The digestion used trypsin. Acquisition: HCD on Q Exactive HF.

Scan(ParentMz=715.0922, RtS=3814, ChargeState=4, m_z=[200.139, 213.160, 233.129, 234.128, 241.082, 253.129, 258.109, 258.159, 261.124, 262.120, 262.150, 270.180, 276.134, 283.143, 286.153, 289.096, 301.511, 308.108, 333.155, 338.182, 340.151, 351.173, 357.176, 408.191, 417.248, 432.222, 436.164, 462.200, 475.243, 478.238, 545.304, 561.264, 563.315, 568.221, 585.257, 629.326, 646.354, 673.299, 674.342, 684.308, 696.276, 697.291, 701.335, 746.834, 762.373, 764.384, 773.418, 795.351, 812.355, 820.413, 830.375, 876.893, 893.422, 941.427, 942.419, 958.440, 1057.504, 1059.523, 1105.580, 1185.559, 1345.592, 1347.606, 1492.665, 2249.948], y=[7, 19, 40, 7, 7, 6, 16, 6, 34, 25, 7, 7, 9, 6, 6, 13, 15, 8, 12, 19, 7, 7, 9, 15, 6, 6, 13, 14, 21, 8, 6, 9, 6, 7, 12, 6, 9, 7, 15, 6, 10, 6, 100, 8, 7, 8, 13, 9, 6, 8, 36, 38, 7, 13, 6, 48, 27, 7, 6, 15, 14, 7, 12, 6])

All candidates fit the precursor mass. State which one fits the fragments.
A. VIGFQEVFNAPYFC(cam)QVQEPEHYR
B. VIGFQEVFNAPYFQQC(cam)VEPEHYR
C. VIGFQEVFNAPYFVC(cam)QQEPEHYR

Candidate A.

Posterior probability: 99%
Marked peaks:
y5	701.34
y7	958.44
int. PY-CO	233.13
y13^2	876.89
y6	830.38
int. PY	261.12
y8	1057.50
int. FN	262.12
y3	475.24
b2	213.16
y2	338.18
int. QE	258.11
b6	674.34
int. PYF	408.19
y9	1185.56
int. GFQE	462.20
y10	1345.59
int. C(cam)Q	289.10
b7	773.42
int. FC(cam)Q	436.16
y11	1492.67
int. GFQ	333.16
int. PYFC(cam)Q	696.28
int. QEV	357.18
int. FQ	276.13
a6	646.35
int. PYFC(cam)QV	795.35
y11^2	746.83
int. FC(cam)	308.11
y5^2	351.17
y10^2	673.30
b3	270.18
int. PYFC(cam)	568.22
b5	545.30
b4	417.25
y6-H2O	812.36
y5-NH3	684.31
b10	1105.58
int. VFNA	432.22